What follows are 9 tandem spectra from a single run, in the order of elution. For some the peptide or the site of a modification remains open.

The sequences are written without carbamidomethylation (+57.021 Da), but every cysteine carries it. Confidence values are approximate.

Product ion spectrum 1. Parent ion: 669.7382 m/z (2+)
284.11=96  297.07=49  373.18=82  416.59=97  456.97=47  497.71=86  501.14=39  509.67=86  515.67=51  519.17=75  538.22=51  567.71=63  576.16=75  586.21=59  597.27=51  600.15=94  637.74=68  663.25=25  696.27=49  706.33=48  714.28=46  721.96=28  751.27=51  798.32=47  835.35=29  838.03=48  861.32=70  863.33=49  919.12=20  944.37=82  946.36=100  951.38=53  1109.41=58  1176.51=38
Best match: DNTM(ox)M(ox)YTCDR
Estimated confidence: 0.90
Not ruled out: none close
Calculated mass: 1337.4686 Da; Error: -5.1 ppm; Backbone bonds with an ion: 3 of 9; Observed mass: 1337.462 Da
Fragment matches:
861.32	y6
637.74	p-CH4SO^2
1109.41	y8
696.27	y5-H2O
714.28	y5

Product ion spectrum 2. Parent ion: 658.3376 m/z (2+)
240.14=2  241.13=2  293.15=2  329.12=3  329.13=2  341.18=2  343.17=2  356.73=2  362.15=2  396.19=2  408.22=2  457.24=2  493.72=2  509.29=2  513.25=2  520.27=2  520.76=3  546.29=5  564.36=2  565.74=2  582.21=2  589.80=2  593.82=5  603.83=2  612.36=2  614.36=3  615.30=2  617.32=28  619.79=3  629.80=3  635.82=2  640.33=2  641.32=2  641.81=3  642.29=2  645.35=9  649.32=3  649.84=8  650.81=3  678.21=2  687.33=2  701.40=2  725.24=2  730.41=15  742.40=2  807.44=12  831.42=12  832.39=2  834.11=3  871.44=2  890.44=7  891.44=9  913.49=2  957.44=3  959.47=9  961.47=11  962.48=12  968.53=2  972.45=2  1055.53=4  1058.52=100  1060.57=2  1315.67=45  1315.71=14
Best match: EKPACLAELER
Estimated confidence: 0.99
Not ruled out: none close
Calculated mass: 1314.6602 Da; Error: +0.4 ppm; Backbone bonds with an ion: 7 of 10; Observed mass: 1314.661 Da
Fragment matches:
1058.52	y9
1315.67	p
617.32	y5
730.41	y6
961.47	y8
890.44	y7
593.82	y10^2
546.29	y4
649.32	p-H2O^2
520.76	y9-H2O^2
240.14	b2-H2O
341.18	b6-H2O^2
513.25	internal-PACLA
408.22	b4-H2O

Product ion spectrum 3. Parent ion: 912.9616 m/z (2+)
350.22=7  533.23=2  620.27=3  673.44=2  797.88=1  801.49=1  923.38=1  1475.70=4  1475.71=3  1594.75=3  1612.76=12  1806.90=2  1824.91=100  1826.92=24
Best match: VIHPLLQTSTDSPCEK
Estimated confidence: 0.90
Not ruled out: none close
Calculated mass: 1823.9087 Da; Error: -0.1 ppm; Backbone bonds with an ion: 7 of 15; Observed mass: 1823.909 Da
Fragment matches:
1824.91	p
1612.76	y14
350.22	b3
1475.71	y13
620.27	y5
1594.75	y14-H2O
673.44	b6
533.23	y4
801.49	b7
797.88	y14-H2O^2
923.38	y8

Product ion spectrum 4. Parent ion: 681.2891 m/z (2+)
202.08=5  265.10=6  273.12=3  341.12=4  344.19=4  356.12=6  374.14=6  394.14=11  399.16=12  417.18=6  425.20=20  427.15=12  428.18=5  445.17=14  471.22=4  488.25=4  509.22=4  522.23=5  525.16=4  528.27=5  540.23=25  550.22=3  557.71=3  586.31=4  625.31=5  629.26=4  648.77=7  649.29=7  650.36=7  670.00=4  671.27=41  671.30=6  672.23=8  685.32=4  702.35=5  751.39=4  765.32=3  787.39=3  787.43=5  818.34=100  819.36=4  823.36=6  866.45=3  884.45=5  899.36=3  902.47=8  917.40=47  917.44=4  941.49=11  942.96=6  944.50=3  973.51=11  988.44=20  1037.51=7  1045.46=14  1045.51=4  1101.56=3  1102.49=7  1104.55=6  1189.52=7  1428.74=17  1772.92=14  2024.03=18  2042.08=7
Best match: GDSGGAVFMDYDK
Estimated confidence: 0.99
Not ruled out: none close
Calculated mass: 1360.5605 Da; Error: +2.3 ppm; Backbone bonds with an ion: 9 of 12; Observed mass: 1360.564 Da
Fragment matches:
818.34	y6
917.40	y7
671.27	y5
540.23	y4
988.44	y8
425.20	y3
1045.46	y9
445.17	b6
427.15	b6-H2O
394.14	internal-FMD
1189.52	y11
1102.49	y10
356.12	b5-H2O
202.08	internal-SGG
525.16	internal-MDYD
273.12	internal-SGGA

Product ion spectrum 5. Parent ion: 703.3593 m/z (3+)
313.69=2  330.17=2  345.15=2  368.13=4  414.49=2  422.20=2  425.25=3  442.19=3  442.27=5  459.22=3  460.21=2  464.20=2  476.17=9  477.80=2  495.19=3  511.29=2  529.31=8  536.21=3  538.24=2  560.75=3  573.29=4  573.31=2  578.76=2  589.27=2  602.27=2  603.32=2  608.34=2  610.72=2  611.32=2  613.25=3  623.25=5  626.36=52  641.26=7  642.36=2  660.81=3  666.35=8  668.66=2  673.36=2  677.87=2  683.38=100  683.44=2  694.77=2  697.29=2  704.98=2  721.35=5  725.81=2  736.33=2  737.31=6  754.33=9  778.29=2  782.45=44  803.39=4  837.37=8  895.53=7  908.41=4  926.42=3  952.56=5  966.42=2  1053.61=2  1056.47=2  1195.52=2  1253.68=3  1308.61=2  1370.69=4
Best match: DYNTFITAETGLVGPSPAVR
Estimated confidence: 0.99
Not ruled out: none close
Calculated mass: 2107.0586 Da; Error: -1.2 ppm; Backbone bonds with an ion: 12 of 19; Observed mass: 2107.056 Da
Fragment matches:
683.38	y7
626.36	y6
782.45	y8
754.33	b6
476.17	b4-H2O
837.37	b7-H2O
529.31	y5
666.35	y7-NH3
641.26	b5
895.53	y9
737.31	b6-NH3
952.56	y10
442.27	y4
623.25	b5-H2O
908.41	b8-H2O
1253.68	y13
425.25	y4-NH3
926.42	b8
511.29	y5-H2O
736.33	b6-H2O
1195.52	b11-H2O
313.69	y6^2
1308.61	b12-H2O
1053.61	y11
608.34	y6-H2O
677.87	y14^2

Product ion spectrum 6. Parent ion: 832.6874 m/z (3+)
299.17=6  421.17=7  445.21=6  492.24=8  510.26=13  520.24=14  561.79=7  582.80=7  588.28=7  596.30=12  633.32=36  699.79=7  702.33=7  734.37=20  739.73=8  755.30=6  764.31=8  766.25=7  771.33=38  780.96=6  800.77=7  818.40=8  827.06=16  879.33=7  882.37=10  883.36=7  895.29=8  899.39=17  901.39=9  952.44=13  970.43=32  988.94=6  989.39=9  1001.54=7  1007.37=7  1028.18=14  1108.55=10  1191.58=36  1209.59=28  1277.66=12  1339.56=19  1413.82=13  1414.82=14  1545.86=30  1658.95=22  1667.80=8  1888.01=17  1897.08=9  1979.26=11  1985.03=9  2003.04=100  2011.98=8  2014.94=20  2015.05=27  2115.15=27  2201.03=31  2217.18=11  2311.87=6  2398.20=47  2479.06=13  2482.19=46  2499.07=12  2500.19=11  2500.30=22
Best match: GYGKVLTTCCGEAEAQTCFDTK
Estimated confidence: 0.60
Not ruled out: none close
Observed mass: 2495.040 Da
Fragment matches:
771.33	y6
970.43	y8
1339.56	y12-NH3
899.39	y7
510.26	y4
882.37	y7-NH3
492.24	y4-H2O

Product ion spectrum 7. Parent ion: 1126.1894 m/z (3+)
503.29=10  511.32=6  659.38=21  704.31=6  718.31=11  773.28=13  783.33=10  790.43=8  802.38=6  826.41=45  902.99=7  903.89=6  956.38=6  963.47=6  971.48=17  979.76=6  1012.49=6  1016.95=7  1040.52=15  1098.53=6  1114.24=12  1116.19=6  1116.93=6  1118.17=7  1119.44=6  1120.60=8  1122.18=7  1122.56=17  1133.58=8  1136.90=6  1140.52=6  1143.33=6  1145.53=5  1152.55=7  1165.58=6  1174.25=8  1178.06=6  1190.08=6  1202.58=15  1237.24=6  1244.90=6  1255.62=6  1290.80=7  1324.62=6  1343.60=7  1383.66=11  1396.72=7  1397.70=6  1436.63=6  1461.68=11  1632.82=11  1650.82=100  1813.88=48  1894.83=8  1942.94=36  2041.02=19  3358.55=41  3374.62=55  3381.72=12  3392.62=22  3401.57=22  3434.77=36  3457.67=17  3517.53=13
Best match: WNDEGGNSLTDFVQYPAVQTGGSYMGVSQLR
Estimated confidence: 0.90
Not ruled out: none close
Calculated mass: 3375.5466 Da; Error: -0.1 ppm; Backbone bonds with an ion: 13 of 30; Observed mass: 3375.546 Da
Fragment matches:
1650.82	y16
1813.88	y17
659.38	y6
2041.02	y19
971.48	y18^2
1202.58	y22^2
1040.52	y9
773.28	b7
1632.82	y16-H2O
1383.66	y13
503.29	y4
1894.83	b17
790.43	y7
1012.49	y19-NH3^2
956.38	b9-NH3
1255.62	y12

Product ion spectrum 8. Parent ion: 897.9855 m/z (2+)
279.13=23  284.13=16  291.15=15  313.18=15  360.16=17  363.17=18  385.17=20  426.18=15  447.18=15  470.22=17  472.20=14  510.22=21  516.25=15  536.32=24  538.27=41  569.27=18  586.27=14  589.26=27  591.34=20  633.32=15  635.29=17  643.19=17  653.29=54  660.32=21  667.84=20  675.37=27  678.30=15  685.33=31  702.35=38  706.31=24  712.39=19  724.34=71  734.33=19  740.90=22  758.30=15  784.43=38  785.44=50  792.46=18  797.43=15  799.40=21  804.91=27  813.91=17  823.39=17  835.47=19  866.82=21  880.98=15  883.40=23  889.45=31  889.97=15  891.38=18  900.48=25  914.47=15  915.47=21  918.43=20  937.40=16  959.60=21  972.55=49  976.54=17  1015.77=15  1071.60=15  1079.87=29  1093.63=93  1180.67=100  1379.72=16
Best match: WLTDVSPLVPLLDNGR
Estimated confidence: 0.90
Not ruled out: none close
Calculated mass: 1793.9676 Da; Error: -6.2 ppm; Backbone bonds with an ion: 5 of 15; Observed mass: 1793.956 Da
Fragment matches:
1180.67	y11
1093.63	y10
702.35	b6
784.43	y7
799.40	b7
516.25	b4

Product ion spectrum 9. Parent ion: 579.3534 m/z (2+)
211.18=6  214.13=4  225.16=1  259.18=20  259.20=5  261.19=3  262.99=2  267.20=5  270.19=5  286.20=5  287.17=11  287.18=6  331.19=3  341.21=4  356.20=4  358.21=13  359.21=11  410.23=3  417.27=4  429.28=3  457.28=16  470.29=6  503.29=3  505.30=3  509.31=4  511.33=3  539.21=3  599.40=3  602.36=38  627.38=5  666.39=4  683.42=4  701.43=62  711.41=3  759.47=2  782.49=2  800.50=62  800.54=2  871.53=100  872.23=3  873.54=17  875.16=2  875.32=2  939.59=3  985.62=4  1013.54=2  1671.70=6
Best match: TGKAVVNLLSR
Estimated confidence: 0.90
Not ruled out: none close
Calculated mass: 1156.6928 Da; Error: -0.5 ppm; Backbone bonds with an ion: 4 of 10; Observed mass: 1156.692 Da
Fragment matches:
871.53	y8
701.43	y6
800.50	y7
602.36	y5
259.18	a3
457.28	b5
358.21	b4
287.17	b3
683.42	y6-H2O
429.28	a5
782.49	y7-H2O

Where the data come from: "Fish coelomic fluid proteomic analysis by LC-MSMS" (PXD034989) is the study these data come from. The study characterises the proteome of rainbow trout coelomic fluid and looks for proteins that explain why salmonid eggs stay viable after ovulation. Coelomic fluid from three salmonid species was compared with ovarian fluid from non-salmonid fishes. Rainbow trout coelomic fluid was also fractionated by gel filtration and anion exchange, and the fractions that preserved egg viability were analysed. Proteins were cut into peptides with trypsin. Recorded on timsTOF Pro.